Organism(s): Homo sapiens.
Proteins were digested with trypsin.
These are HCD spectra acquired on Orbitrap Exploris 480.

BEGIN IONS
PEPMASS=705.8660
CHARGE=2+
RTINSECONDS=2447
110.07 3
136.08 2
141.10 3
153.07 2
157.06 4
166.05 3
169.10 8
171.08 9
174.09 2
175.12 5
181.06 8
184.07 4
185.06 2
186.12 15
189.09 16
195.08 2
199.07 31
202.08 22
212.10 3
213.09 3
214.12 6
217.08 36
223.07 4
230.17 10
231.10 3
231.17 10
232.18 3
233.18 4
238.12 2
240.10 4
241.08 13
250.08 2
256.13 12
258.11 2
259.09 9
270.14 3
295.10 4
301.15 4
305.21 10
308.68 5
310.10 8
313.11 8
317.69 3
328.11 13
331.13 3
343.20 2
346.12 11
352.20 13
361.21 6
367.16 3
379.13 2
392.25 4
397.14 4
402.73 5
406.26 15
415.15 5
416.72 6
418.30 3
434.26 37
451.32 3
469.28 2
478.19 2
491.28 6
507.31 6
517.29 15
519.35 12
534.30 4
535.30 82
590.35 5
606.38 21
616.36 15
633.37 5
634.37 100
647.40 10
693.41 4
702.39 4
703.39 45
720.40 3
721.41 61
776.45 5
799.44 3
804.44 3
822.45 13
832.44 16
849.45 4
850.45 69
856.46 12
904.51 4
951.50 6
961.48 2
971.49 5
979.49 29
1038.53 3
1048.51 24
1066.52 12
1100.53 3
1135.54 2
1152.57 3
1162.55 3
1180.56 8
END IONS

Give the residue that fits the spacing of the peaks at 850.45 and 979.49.
Here the gap is 129.04, a match for glutamate (E) with its residue mass of 129.04.

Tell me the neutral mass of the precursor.
M = (m/z − 1.00728) × 2 = 1409.717 Da.

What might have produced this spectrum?
(+304.21)-ETVSEESNVL
Reliability: confident

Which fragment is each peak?
y2 (231.17), b1 (434.26), b2 (535.30), b3 (634.37), b4 (721.41), b5 (850.45), b6 (979.49), b7 (1066.52), b8 (1180.56), b2-H2O (517.29), b3-H2O (616.36), b4-H2O (703.39), b5-H2O (832.44), b6-H2O (961.48), b7-H2O (1048.51), b8-H2O (1162.55), a1 (406.26), a2 (507.31), a3 (606.38), a4 (693.41), a5 (822.45), a6 (951.50), a7 (1038.53), a8 (1152.57), int(SN-CO) (174.09), int(SN-H2O) (184.07), int(NV-CO) (186.12), int(SE-CO) (189.09), int(SE-H2O) (199.07), int(SN) (202.08), int(NV) (214.12), int(SE) (217.08), int(EE-CO) (231.10), int(EE-H2O) (241.08), int(EE) (259.09), int(SNV) (301.15), int(ESN-H2O) (313.11), int(SEE-H2O) (328.11), int(ESN) (331.13), int(SEE) (346.12), intact tag (305.21)